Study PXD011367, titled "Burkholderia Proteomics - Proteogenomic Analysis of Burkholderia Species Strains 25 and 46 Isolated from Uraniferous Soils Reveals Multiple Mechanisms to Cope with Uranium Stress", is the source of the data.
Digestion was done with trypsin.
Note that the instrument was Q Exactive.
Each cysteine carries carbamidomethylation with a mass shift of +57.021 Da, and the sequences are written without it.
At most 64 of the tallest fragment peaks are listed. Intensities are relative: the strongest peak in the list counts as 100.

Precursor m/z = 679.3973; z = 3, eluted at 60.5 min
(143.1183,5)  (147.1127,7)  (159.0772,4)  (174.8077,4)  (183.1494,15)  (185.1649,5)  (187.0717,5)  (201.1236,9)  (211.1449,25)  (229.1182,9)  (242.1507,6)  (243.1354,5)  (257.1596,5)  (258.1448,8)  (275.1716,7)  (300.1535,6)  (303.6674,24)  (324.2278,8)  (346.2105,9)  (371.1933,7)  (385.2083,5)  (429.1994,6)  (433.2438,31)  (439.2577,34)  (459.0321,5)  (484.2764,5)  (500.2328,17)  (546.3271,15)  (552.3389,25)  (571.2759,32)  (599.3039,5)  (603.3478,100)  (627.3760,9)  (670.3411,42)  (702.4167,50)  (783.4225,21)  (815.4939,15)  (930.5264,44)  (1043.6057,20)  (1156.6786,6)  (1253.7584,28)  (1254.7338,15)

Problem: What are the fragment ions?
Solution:
147.1127,y1 +K
275.1716,y2 +Q
346.2105,y3 +A
433.2438,y4 +S
546.3271,y5 +L
603.3478,y6 +G
702.4167,y7 +V
815.4939,y8 +L
930.5264,y9 +D
1043.6057,y10 +L
1156.6786,y11 +L
1253.7584,y12 +P
627.3760,y12^2+
187.0717,b2 +AD
300.1535,b3 +I
429.1994,b4 +E
500.2328,b5 +A
571.2759,b6 +A
670.3411,b7 +V
783.4225,b8 +L
257.1596,y2-H2O
258.1448,y2-NH3
159.0772,a2
183.1494,internal LP-CO
201.1236,internal LS
211.1449,internal LP
229.1182,internal DI
242.1507,internal AAV
243.1354,internal IE
324.2278,internal LPL
371.1933,internal EAAV
385.2083,internal IEAA
439.2577,internal PLLD
552.3389,internal PLLDL

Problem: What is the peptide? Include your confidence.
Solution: ADIEAAVLPLLDLVGLSAQK (prob. 0.99)